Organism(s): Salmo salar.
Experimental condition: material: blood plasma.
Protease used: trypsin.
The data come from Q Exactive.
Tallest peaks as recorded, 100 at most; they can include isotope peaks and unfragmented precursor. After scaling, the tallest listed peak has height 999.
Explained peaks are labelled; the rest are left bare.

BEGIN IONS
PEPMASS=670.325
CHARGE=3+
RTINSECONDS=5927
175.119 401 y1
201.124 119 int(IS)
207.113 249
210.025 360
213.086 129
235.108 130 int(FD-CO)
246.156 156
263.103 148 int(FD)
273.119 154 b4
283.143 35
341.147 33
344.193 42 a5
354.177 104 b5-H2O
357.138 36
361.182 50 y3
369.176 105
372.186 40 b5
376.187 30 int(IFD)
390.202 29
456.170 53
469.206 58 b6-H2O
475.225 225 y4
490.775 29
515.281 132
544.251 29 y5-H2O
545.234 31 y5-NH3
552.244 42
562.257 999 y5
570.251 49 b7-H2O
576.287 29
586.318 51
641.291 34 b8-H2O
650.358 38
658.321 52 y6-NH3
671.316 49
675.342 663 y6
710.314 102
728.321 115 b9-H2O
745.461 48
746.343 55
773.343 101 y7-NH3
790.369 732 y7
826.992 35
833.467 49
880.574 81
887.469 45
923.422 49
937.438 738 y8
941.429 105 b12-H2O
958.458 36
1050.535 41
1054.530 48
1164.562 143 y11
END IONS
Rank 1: GTGGVDTASVGGIFDISNADR
How sure: confident
Modifications: none | Monoisotopic mass: 2007.9498 Da | Explained intensity: 71% | Order not fixed by the main ion series: G1-G4, D6-V10, G11-I13, A19-D20